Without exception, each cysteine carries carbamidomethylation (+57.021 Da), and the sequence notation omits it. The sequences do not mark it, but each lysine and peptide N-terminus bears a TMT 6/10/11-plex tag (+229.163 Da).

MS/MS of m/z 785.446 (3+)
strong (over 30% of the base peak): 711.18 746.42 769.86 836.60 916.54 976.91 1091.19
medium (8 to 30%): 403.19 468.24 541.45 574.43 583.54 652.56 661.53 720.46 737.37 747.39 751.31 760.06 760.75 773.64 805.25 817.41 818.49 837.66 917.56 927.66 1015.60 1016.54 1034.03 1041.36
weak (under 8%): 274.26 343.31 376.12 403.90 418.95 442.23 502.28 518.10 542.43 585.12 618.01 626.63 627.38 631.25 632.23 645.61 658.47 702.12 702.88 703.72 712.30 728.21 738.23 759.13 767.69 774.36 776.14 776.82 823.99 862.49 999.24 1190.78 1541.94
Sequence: LVVPVVPTMSSVVADEVEVR (near certain, 99%)
Matched intensity: 65%
Cleavages seen: 13 of 19
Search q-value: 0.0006
Source protein: Dolichyl-diphosphooligosaccharide--protein glycosyltransferase subunit 1 (PAPYR_1777, A0ABQ8UTC9)
Organism: Paratrimastix pyriformis
Observed mass: 2353.316 Da
Order not shown by the fragments: P4-V6, P7-M9, V19-R20
Peaks accounted for:
711.18 y13(2+) or b12-H2O(2+)
836.60 b6
976.91 b17(2+)
769.86 b13(2+)
746.42 y6
916.54 y8
837.66 b6 M+1
817.41 y7
760.06 y14(2+)
541.45 b3
805.25 b14(2+)
403.19 y3
583.54 b9(2+)
1041.36 b18(2+)
747.39 y6 M+1
818.49 y7 M+1
1015.60 y9
760.75 b13-H2O(2+)
274.26 y2
631.25 y5
542.43 b3 M+1
502.28 y4
862.49 b15(2+)
442.23 b2
343.31 b1
618.01 b10-H2O(2+)

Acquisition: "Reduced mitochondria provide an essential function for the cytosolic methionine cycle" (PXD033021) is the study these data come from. The biological source of the sample is Paratrimastix pyriformis. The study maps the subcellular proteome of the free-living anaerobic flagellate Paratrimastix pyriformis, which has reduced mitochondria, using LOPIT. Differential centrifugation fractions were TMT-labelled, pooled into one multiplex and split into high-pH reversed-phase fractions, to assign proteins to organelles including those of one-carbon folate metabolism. Conditions of this sample: material: cells; tmt channels: differential centrifugation subcellular fractions (LOPIT). The proteins had been digested by trypsin. Instrument: Orbitrap Fusion; fragmentation: CID. Fragment masses are of low resolution, good to about 0.5 m/z.